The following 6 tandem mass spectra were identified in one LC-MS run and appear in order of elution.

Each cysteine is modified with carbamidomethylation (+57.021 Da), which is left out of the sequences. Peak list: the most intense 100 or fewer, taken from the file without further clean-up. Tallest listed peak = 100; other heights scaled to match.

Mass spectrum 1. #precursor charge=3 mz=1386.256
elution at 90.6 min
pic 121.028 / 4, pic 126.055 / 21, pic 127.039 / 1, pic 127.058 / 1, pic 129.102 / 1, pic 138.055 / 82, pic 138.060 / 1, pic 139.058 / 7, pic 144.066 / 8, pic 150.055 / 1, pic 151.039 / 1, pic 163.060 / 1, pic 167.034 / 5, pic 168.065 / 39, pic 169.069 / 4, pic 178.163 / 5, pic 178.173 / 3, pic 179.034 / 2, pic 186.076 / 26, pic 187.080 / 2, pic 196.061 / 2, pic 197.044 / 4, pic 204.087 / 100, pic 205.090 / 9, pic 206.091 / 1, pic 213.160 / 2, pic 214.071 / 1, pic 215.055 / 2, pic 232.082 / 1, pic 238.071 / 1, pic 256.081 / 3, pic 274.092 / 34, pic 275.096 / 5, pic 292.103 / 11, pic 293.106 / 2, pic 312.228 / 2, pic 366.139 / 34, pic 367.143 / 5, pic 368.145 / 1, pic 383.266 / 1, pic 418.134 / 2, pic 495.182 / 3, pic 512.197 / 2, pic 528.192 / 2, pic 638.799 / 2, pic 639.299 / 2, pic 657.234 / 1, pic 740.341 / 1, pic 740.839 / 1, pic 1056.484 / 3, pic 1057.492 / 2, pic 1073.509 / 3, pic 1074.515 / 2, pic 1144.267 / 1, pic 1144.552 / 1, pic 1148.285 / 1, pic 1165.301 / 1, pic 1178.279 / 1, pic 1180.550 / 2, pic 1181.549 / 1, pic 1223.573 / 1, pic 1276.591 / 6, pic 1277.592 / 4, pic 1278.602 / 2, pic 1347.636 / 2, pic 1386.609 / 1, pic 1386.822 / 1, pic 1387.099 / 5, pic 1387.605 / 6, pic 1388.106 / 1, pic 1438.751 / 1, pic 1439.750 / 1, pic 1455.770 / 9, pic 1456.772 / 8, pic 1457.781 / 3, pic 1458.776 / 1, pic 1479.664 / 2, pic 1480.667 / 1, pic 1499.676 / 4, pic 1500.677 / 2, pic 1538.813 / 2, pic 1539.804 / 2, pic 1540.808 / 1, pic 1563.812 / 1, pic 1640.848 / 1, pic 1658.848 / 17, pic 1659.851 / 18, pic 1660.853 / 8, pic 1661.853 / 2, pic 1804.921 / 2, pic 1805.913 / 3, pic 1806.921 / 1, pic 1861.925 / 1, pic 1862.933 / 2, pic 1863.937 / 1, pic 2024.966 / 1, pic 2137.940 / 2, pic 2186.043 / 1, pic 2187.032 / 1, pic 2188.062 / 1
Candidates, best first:
  VLVAPPSEEANTTK carrying about 2700 Da of N-glycan of unsettled composition, taking the precursor as the M+1 isotope peak - highly likely
Measured neutral mass: 4155.746 Da
Annotated peaks: 129.102 y1-H2O+, 138.055 oxonium HexNAc fragment, 139.058 oxonium HexNAc fragment M+1, 144.066 oxonium HexNAc fragment, 168.065 oxonium HexNAc-2H2O, 169.069 oxonium HexNAc-2H2O M+1, 186.076 oxonium HexNAc-H2O, 187.080 oxonium HexNAc-H2O M+1, 204.087 oxonium HexNAc, 205.090 oxonium HexNAc M+1, 206.091 oxonium HexNAc M+2, 213.160 b2+, 274.092 oxonium NeuAc-H2O, 275.096 oxonium NeuAc-H2O M+1, 292.103 oxonium NeuAc, 293.106 oxonium NeuAc M+1, 312.228 b3+, 366.139 oxonium HexHexNAc, 367.143 oxonium HexHexNAc M+1, 368.145 oxonium HexHexNAc M+2, 383.266 b4+, 512.197 oxonium HexHexNAcFuc, 528.192 oxonium Hex2HexNAc, 657.234 oxonium HexHexNAcNeuAc, 1056.484 y10-NH3+, 1057.492 y10-NH3+ M+1, 1073.509 y10+, 1074.515 y10+ M+1, 1455.770 Y0+, 1456.772 Y0+ M+1, 1457.781 Y0+ M+2, 1458.776 Y0+ M+3, 1658.848 Y1+, 1659.851 Y1+ M+1, 1660.853 Y1+ M+2, 1661.853 Y1+ M+3, 1804.921 Y1+Fuc+, 1805.913 Y1+Fuc+ M+1, 1806.921 Y1+Fuc+ M+2, 1861.925 Y2+, 1862.933 Y2+ M+1, 1863.937 Y2+ M+2, 2186.043 Y4+, 2187.032 Y4+ M+1

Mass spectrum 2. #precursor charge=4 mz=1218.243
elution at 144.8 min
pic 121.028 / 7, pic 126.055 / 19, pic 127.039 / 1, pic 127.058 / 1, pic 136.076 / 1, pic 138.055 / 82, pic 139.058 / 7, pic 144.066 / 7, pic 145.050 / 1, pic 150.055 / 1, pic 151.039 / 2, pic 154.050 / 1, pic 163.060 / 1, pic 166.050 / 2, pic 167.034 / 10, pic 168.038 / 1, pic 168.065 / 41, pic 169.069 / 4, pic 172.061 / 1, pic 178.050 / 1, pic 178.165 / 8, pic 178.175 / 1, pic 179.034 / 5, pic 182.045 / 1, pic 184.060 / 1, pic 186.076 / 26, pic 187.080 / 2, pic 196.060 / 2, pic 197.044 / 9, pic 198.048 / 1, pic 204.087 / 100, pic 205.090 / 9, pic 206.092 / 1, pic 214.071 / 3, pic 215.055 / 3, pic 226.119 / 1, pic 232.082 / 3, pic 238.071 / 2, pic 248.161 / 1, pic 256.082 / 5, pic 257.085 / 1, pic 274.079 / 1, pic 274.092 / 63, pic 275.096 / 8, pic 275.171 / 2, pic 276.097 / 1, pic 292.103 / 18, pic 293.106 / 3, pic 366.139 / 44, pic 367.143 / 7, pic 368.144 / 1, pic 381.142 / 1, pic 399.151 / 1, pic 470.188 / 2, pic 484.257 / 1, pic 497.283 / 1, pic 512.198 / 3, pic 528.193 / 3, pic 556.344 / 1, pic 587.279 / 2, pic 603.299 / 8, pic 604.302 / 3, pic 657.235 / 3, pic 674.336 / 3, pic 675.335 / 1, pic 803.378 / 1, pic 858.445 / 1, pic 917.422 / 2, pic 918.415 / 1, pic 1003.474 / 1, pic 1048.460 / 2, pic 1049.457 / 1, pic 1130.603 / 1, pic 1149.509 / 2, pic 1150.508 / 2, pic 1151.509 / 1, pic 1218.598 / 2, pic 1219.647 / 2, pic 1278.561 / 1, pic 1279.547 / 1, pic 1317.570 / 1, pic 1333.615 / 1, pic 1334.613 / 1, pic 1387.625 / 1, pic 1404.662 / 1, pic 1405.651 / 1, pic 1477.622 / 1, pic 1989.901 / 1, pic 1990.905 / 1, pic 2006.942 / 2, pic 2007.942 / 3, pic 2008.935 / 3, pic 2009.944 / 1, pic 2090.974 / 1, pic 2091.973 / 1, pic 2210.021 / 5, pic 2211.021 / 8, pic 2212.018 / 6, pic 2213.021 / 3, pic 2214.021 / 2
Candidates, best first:
  AVISMLNETMNEAPEETK, glycosylated (about 2862 Da of glycan, composition uncertain), taking the precursor as the M+1 isotope peak - highly likely
Measured neutral mass: 4868.943 Da
Annotated peaks: 138.055 oxonium HexNAc fragment, 139.058 oxonium HexNAc fragment M+1, 144.066 oxonium HexNAc fragment, 168.065 oxonium HexNAc-2H2O, 169.069 oxonium HexNAc-2H2O M+1, 186.076 oxonium HexNAc-H2O, 187.080 oxonium HexNAc-H2O M+1, 204.087 oxonium HexNAc, 205.090 oxonium HexNAc M+1, 206.092 oxonium HexNAc M+2, 274.092 oxonium NeuAc-H2O, 275.096 oxonium NeuAc-H2O M+1, 276.097 oxonium NeuAc-H2O M+2, 292.103 oxonium NeuAc, 293.106 oxonium NeuAc M+1, 366.139 oxonium HexHexNAc, 367.143 oxonium HexHexNAc M+1, 368.144 oxonium HexHexNAc M+2, 512.198 oxonium HexHexNAcFuc, 528.193 oxonium Hex2HexNAc, 603.299 y5+, 604.302 y5+ M+1, 657.235 oxonium HexHexNAcNeuAc, 674.336 y6+, 675.335 y6+ M+1, 803.378 y7+, 858.445 b8+, 917.422 y8+, 1048.460 y9+, 1049.457 y9+ M+1, 1149.509 y10+, 1150.508 y10+ M+1, 1151.509 y10+ M+2, 2006.942 Y0+, 2007.942 Y0+ M+1, 2008.935 Y0+ M+2, 2009.944 Y0+ M+3, 2210.021 Y1+, 2211.021 Y1+ M+1, 2212.018 Y1+ M+2, 2213.021 Y1+ M+3

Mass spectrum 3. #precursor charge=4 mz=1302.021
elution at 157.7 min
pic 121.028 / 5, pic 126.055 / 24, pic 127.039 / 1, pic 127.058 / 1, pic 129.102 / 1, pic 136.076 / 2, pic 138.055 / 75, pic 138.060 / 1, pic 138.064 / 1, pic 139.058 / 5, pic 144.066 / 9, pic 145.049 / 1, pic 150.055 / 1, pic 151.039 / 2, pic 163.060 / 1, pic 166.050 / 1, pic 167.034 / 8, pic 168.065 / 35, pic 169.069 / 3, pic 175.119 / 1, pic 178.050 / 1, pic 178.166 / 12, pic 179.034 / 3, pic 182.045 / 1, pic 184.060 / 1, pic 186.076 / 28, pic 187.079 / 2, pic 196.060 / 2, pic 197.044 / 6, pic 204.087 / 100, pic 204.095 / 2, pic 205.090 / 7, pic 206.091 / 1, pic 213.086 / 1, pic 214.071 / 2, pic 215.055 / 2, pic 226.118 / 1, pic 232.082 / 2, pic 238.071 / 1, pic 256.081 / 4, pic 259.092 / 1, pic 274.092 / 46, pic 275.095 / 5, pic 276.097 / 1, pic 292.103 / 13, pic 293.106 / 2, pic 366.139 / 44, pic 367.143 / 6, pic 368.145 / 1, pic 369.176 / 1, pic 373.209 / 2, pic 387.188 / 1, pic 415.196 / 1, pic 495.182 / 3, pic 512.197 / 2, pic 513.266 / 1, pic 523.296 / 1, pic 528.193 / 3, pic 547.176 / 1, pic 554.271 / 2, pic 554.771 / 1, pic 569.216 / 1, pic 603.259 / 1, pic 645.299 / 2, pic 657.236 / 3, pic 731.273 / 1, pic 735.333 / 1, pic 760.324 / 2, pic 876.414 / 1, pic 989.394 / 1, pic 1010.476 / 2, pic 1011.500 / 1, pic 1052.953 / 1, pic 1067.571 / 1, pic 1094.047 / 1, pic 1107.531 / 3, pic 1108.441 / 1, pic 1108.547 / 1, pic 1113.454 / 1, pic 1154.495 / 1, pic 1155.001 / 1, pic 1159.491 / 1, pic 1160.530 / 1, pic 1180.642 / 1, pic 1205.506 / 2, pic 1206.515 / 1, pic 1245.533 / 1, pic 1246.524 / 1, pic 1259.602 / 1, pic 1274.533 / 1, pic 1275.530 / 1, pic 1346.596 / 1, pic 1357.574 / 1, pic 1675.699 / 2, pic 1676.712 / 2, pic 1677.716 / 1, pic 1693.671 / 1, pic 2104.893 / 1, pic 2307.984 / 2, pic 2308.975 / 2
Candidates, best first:
  LDWLGNCSGLNDDSYGYR with an N-glycan of about 3098 Da, composition not settled, taking the precursor as the M+2 isotope peak - highly likely
Measured neutral mass: 5204.055 Da
Annotated peaks: 136.076 imm(Y), 138.055 oxonium HexNAc fragment, 139.058 oxonium HexNAc fragment M+1, 144.066 oxonium HexNAc fragment, 168.065 oxonium HexNAc-2H2O, 169.069 oxonium HexNAc-2H2O M+1, 175.119 y1+, 186.076 oxonium HexNAc-H2O, 187.079 oxonium HexNAc-H2O M+1, 204.087 oxonium HexNAc, 205.090 oxonium HexNAc M+1, 206.091 oxonium HexNAc M+2, 274.092 oxonium NeuAc-H2O, 275.095 oxonium NeuAc-H2O M+1, 276.097 oxonium NeuAc-H2O M+2, 292.103 oxonium NeuAc, 293.106 oxonium NeuAc M+1, 366.139 oxonium HexHexNAc, 367.143 oxonium HexHexNAc M+1, 368.145 oxonium HexHexNAc M+2, 415.196 DWL internal, 512.197 oxonium HexHexNAcFuc, 528.193 oxonium Hex2HexNAc, 645.299 y5+, 657.236 oxonium HexHexNAcNeuAc, 760.324 y6+, 989.394 y8+, 1052.953 Y0++, 1159.491 y10+, 1246.524 y11+, 2104.893 Y0+, 2307.984 Y1+, 2308.975 Y1+ M+1

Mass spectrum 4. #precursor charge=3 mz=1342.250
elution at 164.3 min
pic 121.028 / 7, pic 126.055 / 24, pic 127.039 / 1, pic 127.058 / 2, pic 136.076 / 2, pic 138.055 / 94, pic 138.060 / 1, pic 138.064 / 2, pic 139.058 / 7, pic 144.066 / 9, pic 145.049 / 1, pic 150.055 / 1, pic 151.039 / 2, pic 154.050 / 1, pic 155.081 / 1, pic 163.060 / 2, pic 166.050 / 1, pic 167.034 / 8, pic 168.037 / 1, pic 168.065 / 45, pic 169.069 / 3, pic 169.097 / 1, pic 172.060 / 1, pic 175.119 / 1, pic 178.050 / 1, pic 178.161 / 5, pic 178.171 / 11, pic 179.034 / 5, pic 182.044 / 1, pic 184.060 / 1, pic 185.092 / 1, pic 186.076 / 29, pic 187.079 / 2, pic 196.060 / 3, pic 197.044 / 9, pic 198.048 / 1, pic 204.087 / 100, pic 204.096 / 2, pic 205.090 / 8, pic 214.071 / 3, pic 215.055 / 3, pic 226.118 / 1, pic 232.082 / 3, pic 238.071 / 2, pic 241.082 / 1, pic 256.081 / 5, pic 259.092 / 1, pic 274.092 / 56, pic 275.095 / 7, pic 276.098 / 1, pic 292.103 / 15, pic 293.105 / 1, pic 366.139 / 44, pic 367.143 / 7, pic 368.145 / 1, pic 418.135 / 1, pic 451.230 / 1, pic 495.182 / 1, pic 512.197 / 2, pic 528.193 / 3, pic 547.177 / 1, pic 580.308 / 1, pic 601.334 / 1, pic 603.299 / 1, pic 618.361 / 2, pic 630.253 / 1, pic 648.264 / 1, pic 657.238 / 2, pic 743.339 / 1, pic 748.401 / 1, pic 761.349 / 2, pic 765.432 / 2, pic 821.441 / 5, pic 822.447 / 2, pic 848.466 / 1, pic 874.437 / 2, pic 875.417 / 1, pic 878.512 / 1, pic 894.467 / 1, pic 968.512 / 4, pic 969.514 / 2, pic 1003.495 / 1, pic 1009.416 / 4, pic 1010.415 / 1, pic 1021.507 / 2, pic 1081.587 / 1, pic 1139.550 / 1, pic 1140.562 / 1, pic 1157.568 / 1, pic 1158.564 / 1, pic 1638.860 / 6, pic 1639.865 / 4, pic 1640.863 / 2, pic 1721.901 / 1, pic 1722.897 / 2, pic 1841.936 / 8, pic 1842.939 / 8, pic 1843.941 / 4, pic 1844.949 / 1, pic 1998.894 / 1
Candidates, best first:
  MTQESALIFPFLNK plus an N-glycan near 2385 Da; its composition is open, taking the precursor as the M+1 isotope peak - highly likely
Measured neutral mass: 4023.728 Da
Annotated peaks: 138.055 oxonium HexNAc fragment, 139.058 oxonium HexNAc fragment M+1, 144.066 oxonium HexNAc fragment, 168.065 oxonium HexNAc-2H2O, 169.069 oxonium HexNAc-2H2O M+1, 186.076 oxonium HexNAc-H2O, 187.079 oxonium HexNAc-H2O M+1, 204.087 oxonium HexNAc, 205.090 oxonium HexNAc M+1, 366.139 oxonium HexHexNAc, 367.143 oxonium HexHexNAc M+1, 368.145 oxonium HexHexNAc M+2, 512.197 oxonium HexHexNAcFuc, 528.193 oxonium Hex2HexNAc, 601.334 y5-NH3+, 618.361 y5+, 630.253 b6-H2O+, 748.401 y6-NH3+, 761.349 b7+, 765.432 y6+, 874.437 b8+, 1021.507 b9+, 1638.860 Y0+, 1639.865 Y0+ M+1, 1640.863 Y0+ M+2, 1841.936 Y1+, 1842.939 Y1+ M+1, 1843.941 Y1+ M+2, 1844.949 Y1+ M+3

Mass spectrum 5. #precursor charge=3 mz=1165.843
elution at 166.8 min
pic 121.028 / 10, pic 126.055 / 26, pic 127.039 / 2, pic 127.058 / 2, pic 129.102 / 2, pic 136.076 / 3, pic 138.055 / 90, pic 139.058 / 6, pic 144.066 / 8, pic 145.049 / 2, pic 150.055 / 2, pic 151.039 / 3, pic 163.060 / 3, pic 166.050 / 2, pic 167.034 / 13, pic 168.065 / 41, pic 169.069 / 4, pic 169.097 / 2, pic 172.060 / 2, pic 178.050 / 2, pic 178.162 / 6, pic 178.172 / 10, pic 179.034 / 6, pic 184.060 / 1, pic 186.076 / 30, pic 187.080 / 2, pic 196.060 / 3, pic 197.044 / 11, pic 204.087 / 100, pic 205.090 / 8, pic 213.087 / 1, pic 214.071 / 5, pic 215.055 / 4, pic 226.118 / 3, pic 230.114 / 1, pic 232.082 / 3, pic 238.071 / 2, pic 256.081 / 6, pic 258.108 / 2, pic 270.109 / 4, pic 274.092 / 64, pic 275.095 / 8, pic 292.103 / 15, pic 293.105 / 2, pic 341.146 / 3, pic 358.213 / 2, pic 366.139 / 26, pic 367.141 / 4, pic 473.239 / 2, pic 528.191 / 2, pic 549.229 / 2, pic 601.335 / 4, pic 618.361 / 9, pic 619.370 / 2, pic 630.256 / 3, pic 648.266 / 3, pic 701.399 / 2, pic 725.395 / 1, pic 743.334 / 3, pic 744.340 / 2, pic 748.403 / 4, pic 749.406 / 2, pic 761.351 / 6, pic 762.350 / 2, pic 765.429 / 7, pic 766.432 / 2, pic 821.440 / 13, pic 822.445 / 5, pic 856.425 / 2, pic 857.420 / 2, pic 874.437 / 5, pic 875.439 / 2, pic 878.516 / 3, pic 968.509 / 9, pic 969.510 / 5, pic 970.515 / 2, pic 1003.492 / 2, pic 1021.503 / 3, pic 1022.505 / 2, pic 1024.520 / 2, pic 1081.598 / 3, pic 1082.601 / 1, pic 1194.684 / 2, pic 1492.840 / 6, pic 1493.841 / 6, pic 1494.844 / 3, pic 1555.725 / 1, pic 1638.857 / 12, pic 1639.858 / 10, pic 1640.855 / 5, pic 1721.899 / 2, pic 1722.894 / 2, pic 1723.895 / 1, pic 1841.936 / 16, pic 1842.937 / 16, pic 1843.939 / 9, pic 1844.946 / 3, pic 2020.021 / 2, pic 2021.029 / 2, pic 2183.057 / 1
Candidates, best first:
  MTQESALIFPFLNK with an N-glycan of about 1857 Da, composition not settled - highly likely
Measured neutral mass: 3494.507 Da
Annotated peaks: 129.102 y1-H2O+, 138.055 oxonium HexNAc fragment, 139.058 oxonium HexNAc fragment M+1, 144.066 oxonium HexNAc fragment, 168.065 oxonium HexNAc-2H2O, 169.069 oxonium HexNAc-2H2O M+1, 186.076 oxonium HexNAc-H2O, 187.080 oxonium HexNAc-H2O M+1, 204.087 oxonium HexNAc, 205.090 oxonium HexNAc M+1, 230.114 TQ internal, 258.108 QE internal, 274.092 oxonium NeuAc-H2O, 275.095 oxonium NeuAc-H2O M+1, 292.103 oxonium NeuAc, 293.105 oxonium NeuAc M+1, 358.213 IFP internal, 366.139 oxonium HexHexNAc, 367.141 oxonium HexHexNAc M+1, 528.191 oxonium Hex2HexNAc, 601.335 y5-NH3+, 618.361 y5+, 619.370 y5+ M+1, 630.256 b6-H2O+, 648.266 b6+, 743.334 b7-H2O+, 744.340 b7-H2O+ M+1, 748.403 y6-NH3+, 749.406 y6-NH3+ M+1, 761.351 b7+, 762.350 b7+ M+1, 765.429 y6+, 766.432 y6+ M+1, 856.425 b8-H2O+, 874.437 b8+, 875.439 b8+ M+1, 878.516 y7+, 1003.492 b9-H2O+, 1021.503 b9+, 1022.505 b9+ M+1, 1638.857 Y0+, 1639.858 Y0+ M+1, 1640.855 Y0+ M+2, 1841.936 Y1+, 1842.937 Y1+ M+1, 1843.939 Y1+ M+2, 1844.946 Y1+ M+3

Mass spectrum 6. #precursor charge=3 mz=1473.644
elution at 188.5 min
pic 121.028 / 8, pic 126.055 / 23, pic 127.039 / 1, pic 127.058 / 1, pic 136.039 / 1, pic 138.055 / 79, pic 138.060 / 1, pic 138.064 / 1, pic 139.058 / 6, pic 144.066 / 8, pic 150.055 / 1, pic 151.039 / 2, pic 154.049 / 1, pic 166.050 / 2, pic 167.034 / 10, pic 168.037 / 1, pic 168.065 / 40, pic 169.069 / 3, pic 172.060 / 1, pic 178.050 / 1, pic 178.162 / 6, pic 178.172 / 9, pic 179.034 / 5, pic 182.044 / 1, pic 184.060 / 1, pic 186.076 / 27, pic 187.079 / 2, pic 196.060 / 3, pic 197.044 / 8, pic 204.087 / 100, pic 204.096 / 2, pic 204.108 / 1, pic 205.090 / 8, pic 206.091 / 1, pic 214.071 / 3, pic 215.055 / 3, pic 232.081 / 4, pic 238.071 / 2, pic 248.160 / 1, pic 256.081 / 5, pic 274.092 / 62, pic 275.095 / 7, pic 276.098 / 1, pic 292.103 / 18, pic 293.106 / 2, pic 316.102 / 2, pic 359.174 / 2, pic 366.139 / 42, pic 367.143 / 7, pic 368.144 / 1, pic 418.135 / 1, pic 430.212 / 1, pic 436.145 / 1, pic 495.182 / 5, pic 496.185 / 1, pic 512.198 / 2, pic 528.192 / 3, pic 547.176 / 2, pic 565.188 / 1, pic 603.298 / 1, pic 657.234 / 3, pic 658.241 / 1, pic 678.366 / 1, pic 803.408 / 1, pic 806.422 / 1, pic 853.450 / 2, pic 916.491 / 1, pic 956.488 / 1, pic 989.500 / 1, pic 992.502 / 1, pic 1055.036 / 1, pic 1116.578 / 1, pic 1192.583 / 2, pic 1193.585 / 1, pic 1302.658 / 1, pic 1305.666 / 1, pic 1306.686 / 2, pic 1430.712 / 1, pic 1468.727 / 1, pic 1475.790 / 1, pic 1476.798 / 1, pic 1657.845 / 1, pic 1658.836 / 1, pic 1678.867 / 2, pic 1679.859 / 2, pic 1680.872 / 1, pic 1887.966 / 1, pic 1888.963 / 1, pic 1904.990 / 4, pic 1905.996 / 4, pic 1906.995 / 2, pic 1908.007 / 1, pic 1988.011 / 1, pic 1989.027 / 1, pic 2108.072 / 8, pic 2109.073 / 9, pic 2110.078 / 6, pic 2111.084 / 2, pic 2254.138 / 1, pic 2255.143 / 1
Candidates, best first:
  LMNAPLYLAEWQNITK with an N-glycan of about 2514 Da, composition not settled - highly likely
Measured neutral mass: 4417.910 Da
Annotated peaks: 138.055 oxonium HexNAc fragment, 139.058 oxonium HexNAc fragment M+1, 144.066 oxonium HexNAc fragment, 168.065 oxonium HexNAc-2H2O, 169.069 oxonium HexNAc-2H2O M+1, 186.076 oxonium HexNAc-H2O, 187.079 oxonium HexNAc-H2O M+1, 204.087 oxonium HexNAc, 205.090 oxonium HexNAc M+1, 206.091 oxonium HexNAc M+2, 248.160 y2+, 274.092 oxonium NeuAc-H2O, 275.095 oxonium NeuAc-H2O M+1, 276.098 oxonium NeuAc-H2O M+2, 292.103 oxonium NeuAc, 293.106 oxonium NeuAc M+1, 359.174 b3+, 366.139 oxonium HexHexNAc, 367.143 oxonium HexHexNAc M+1, 368.144 oxonium HexHexNAc M+2, 430.212 b4+, 512.198 oxonium HexHexNAcFuc, 528.192 oxonium Hex2HexNAc, 657.234 oxonium HexHexNAcNeuAc, 658.241 oxonium HexHexNAcNeuAc M+1, 803.408 b7+, 989.500 y8+, 1116.578 b10+, 1475.790 y12+, 1476.798 y12+ M+1, 1657.845 b14+, 1658.836 b14+ M+1, 1904.990 Y0+, 1905.996 Y0+ M+1, 1906.995 Y0+ M+2, 1908.007 Y0+ M+3, 2108.072 Y1+, 2109.073 Y1+ M+1, 2110.078 Y1+ M+2, 2111.084 Y1+ M+3

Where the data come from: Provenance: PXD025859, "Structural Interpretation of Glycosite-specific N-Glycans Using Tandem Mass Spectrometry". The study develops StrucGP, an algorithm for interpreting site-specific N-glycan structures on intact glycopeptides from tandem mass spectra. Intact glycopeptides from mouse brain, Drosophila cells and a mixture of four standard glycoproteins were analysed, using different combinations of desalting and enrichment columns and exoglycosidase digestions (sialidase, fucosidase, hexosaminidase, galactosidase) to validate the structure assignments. Experimental condition: organism: Mus musculus; material: brain; treatment: untreated; extract: C18 desalting, MAX then HILIC glycopeptide enrichment. Digestion: trypsin. Peptides were fragmented with HCD and the spectra were recorded on Orbitrap Fusion Lumos.